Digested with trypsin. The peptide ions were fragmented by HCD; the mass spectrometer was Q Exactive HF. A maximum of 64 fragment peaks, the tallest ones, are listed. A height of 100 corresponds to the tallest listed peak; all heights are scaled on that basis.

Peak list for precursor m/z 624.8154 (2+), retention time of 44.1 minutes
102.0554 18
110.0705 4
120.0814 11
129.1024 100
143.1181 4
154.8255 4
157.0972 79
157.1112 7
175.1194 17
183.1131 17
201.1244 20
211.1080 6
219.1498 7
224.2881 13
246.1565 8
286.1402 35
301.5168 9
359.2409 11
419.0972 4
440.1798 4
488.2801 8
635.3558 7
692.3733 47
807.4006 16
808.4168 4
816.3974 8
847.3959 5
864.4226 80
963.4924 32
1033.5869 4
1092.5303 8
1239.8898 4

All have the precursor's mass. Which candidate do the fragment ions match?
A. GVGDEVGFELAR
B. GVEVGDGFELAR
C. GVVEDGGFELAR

B. b and y ion matches: 8 for A, 12 for B and 9 for C.

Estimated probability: 0.99
Marked peaks: y1+ = 175.1194; y2+ = 246.1565; y3+ = 359.2409; y4+ = 488.2801; y5+ = 635.3558; y6+ = 692.3733; y7+ = 807.4006; y8+ = 864.4226; y9+ = 963.4924; y10+ = 1092.5303; b2+ = 157.0972; b3+ = 286.1402; y8-NH3+ = 847.3959; a2+ = 129.1024; Imm-E = 102.0554; Imm-F = 120.0814